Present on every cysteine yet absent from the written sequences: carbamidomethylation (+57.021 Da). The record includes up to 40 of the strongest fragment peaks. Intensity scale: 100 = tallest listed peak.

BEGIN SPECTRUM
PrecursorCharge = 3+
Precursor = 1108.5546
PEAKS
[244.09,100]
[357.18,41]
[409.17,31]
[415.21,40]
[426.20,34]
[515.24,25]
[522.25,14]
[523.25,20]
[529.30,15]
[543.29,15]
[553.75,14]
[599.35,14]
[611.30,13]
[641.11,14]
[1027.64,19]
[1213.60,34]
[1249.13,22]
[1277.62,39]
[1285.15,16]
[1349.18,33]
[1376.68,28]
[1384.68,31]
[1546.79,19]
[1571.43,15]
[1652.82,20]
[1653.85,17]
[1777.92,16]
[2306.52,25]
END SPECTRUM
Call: QDISLAEAASLAVECIYLVSEDKSSTKHMK 0.60
Peak annotations: b2 (244.09) | b3 (357.18) | y3 (415.21) | b4-H2O (426.20) | b6-NH3 (611.30) | y11 (1277.62) | y12 (1376.68) | y14 (1652.82)

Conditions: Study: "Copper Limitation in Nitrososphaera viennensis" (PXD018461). The sample was taken from Nitrososphaera viennensis EN76. Proteolytic enzyme: trypsin. Analysis was carried out on Q Exactive Plus. The peak lists were processed by MaxQuant, which moves fragments of known charge to their 1+ m/z.